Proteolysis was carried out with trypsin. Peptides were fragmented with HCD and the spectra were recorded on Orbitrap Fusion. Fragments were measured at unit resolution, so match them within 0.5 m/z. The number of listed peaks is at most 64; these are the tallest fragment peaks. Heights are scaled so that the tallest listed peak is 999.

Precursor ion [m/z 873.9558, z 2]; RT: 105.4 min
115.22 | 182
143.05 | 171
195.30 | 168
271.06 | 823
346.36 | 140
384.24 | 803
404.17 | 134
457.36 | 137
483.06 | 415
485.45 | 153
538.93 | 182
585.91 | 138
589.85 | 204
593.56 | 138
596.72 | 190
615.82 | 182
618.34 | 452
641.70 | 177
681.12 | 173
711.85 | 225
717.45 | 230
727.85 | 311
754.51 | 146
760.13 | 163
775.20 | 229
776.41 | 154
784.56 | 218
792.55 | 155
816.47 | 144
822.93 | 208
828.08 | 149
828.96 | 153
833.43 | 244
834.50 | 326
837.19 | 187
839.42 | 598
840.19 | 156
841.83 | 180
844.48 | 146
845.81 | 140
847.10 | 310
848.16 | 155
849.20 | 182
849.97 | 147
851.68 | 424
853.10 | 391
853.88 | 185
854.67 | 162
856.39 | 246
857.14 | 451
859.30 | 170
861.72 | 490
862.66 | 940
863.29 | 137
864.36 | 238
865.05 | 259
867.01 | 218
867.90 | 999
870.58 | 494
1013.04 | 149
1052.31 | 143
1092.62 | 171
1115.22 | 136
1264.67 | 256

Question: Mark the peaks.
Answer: y(5)+ 618.34, y(6)+ +V 717.45, y(7)+ +F 864.36, y(9)+ +DL 1092.62, y(11)+ +GD 1264.67, b(1)+ +(carb)-V 143.05, b(2)+ +Q 271.06, b(3)+ +L 384.24, b(4)+ +V 483.06, a(1)+ 115.22, precursor-H2O++ 865.05

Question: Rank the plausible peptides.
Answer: (carb)-VQLVGDDLFVTNVER
Estimated probability: 90%

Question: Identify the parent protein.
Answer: Enolase (eno, A9W6G9), residues 307 to 321.

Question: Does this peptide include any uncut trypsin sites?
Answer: None.